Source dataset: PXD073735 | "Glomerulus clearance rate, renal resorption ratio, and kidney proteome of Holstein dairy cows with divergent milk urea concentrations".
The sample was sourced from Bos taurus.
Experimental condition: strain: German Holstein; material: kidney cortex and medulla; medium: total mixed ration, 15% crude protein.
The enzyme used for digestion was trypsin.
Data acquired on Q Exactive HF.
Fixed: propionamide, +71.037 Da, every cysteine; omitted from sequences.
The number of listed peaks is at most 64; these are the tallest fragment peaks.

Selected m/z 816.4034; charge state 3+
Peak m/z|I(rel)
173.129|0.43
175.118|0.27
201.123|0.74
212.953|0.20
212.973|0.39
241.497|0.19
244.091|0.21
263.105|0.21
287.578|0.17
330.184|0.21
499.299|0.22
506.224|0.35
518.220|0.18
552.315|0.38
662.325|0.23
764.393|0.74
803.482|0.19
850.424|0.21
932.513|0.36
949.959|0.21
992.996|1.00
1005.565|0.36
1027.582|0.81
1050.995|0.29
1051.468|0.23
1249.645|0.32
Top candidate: VTFDPTSSYTVEDLKPDTLYR
Estimated probability: 90%
Other candidates: none
Chemical formula: C110H167N25O38; Monoisotopic mass: 2446.1904 Da; Matched intensity: 54%; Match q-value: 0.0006; Precursor neutral mass: 2446.188 Da; Stretches of unproven order: V1-T2, F3-D4, P5-S7, S8-V11, E12-D13, L14-K15, P16-D17, T18-Y20
Fragment ions: {"a2": 173.129, "y1": 175.118, "b2": 201.123, "internal FD": 263.105, "b3-H2O": 330.184, "y4": 552.315, "y6": 764.393, "y14^2": 850.424, "y17^2": 992.996, "y8": 1005.565, "y10": 1249.645}